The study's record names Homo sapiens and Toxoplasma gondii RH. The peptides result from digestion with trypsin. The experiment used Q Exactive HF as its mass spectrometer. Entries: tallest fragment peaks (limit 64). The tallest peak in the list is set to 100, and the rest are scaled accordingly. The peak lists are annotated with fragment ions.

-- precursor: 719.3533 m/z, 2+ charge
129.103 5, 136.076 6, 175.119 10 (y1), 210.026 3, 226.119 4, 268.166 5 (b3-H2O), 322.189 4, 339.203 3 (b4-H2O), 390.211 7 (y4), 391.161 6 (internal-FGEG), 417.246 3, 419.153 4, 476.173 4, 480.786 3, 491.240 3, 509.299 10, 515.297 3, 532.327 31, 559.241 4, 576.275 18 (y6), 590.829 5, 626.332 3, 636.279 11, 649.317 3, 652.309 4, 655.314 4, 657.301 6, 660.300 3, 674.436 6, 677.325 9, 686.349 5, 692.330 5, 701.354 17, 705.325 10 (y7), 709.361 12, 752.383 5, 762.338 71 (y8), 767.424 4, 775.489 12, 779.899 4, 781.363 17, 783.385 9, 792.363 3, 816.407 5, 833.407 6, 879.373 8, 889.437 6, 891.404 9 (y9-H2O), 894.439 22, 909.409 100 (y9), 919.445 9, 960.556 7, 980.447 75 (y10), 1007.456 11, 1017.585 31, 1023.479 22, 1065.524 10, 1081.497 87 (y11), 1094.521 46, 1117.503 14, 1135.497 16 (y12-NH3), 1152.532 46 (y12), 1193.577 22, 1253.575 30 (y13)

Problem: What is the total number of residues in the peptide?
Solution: Length: 15 residues.

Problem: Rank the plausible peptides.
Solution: ALTATAFGEGESGAR - almost certain, 99%

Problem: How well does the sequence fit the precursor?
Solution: Expected m/z 719.3521; deviation +1.7 ppm.

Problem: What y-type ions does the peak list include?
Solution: y1, y4, y6, y7, y8, y9, y10, y11, y12 and y13.

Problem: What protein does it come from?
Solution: RNA recognition motif protein (BN1205_092190, B6KGI1, Toxoplasma gondii), residues 1741 to 1755.

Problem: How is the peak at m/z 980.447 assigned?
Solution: The ion y10 accounts for m/z 980.447: the last 10 residues (AFGEGESGAR), charge 1+.